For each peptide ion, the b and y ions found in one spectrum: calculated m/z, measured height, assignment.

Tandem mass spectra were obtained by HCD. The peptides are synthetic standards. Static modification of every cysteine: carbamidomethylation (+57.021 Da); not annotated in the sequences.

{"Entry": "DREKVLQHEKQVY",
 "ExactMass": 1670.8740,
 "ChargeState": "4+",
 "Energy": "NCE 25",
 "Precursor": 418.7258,
 "data": [[182.081, 100, "y1"], [281.150, 6, "y2"], [314.674, 9, "b5++"], [336.186, 8, "b8+++"], [371.216, 3, "b6++"], [379.200, 6, "b9+++"], [381.877, 3, "y9+++"], [401.178, 3, "b3"], [402.206, 3, "y6++"], [421.898, 11, "b10+++"], [464.585, 59, "b11+++"], [497.607, 79, "b12+++"], [503.775, 18, "b8++"], [522.777, 5, "y8++"], [529.273, 13, "b4"], [537.303, 8, "y4"], [568.296, 8, "b9++"], [572.311, 9, "y9++"], [632.344, 27, "b10++"], [666.346, 5, "y5"], [696.373, 24, "b11++"], [869.484, 3, "b7"]]}

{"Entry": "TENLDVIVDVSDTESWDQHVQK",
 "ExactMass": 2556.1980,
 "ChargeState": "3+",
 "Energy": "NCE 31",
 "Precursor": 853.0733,
 "data": [[147.113, 24, "y1"], [231.098, 100, "b2"], [275.171, 11, "y2"], [345.140, 59, "b3"], [374.240, 22, "y3"], [458.225, 16, "b4"], [511.299, 22, "y4"], [573.251, 14, "b5"], [639.357, 24, "y5"], [730.326, 24, "y12++"], [754.384, 11, "y6"], [779.860, 11, "y13++"], [837.374, 11, "y14++"], [886.908, 14, "y15++"], [940.464, 14, "y7"], [943.450, 16, "y16++"], [1027.496, 32, "y8"], [1156.538, 19, "y9"], [1257.586, 16, "y10"], [1459.645, 43, "y12"], [1673.740, 22, "y14"]]}

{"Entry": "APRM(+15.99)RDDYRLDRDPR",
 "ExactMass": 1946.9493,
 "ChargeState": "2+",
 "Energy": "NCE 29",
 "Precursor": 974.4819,
 "data": [[272.172, 100, "y2"], [387.199, 4, "y3"], [543.300, 23, "y4"], [743.362, 19, "b6"], [838.900, 19, "b13++"], [858.389, 8, "b7"], [1090.575, 4, "y8"], [1205.602, 19, "y9"], [1405.664, 8, "b11"], [1676.792, 8, "b13"]]}

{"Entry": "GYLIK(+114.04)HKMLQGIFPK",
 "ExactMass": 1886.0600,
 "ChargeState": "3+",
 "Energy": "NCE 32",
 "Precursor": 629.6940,
 "data": [[147.113, 50, "y1"], [221.092, 53, "b2"], [244.166, 100, "y2"], [334.176, 46, "b3"], [391.234, 15, "y3"], [447.260, 19, "b4"], [477.780, 11, "b7++"], [531.312, 15, "y9++"], [543.300, 11, "b8++"], [599.842, 32, "y10++"], [689.398, 55, "y6"], [692.382, 29, "b11++"], [720.911, 61, "y11++"], [748.924, 13, "b12++"], [777.453, 59, "y12++"], [802.482, 42, "y7"], [826.457, 15, "b6"], [833.995, 41, "y13++"], [933.523, 17, "y8"], [1061.618, 18, "y9"], [1198.677, 17, "y10"]]}

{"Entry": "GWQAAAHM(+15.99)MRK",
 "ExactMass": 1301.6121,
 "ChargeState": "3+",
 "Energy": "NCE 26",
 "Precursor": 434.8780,
 "data": [[147.113, 2, "y1"], [244.108, 53, "b2"], [359.678, 6, "y5++"], [372.167, 6, "b3"], [395.197, 8, "y6++"], [430.715, 18, "y7++"], [443.204, 2, "b4"], [466.234, 79, "y8++"], [530.263, 100, "y9++"], [581.290, 4, "y4"], [718.349, 5, "y5"], [789.386, 3, "y6"], [860.423, 4, "y7"]]}

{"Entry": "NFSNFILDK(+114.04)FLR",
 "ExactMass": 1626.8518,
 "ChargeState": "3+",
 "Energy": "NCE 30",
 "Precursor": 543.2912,
 "data": [[175.119, 23, "y1"], [262.119, 19, "b2"], [288.203, 19, "y2"], [339.208, 10, "y4++"], [349.151, 35, "b3"], [396.722, 15, "y5++"], [435.271, 37, "y3"], [453.264, 34, "y6++"], [463.194, 4, "b4"], [509.806, 10, "y7++"], [583.340, 14, "y8++"], [610.262, 17, "b5"], [640.362, 5, "y9++"], [677.409, 26, "y4"], [683.878, 13, "y10++"], [723.346, 3, "b6"], [757.412, 3, "y11++"], [792.436, 70, "y5"], [905.520, 100, "y6"], [1018.604, 29, "y7"], [1165.673, 9, "y8"]]}

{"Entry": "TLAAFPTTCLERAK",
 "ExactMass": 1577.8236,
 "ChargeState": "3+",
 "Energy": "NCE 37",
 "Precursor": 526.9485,
 "data": [[147.113, 5, "y1"], [215.139, 47, "b2"], [218.150, 3, "y2"], [286.176, 14, "b3"], [357.213, 3, "b4"], [374.251, 13, "y3"], [388.708, 3, "y6++"], [439.232, 11, "y7++"], [489.755, 11, "y8++"], [503.294, 12, "y4"], [538.282, 100, "y9++"], [611.816, 22, "y10++"], [616.378, 15, "y5"], [647.335, 2, "y11++"], [682.853, 3, "y12++"], [776.408, 26, "y6"], [877.456, 40, "y7"], [978.504, 36, "y8"], [1075.556, 68, "y9"], [1076.544, 33, "b10"], [1222.625, 3, "y10"]]}

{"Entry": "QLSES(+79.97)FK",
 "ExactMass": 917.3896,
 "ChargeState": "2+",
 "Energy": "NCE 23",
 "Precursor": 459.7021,
 "data": [[147.113, 25, "y1"], [242.150, 18, "b2"], [294.181, 17, "y2"], [339.131, 41, "y5++"], [395.673, 4, "y6++"], [461.180, 33, "y3"], [590.222, 11, "y4"], [677.254, 100, "y5"], [790.338, 8, "y6"]]}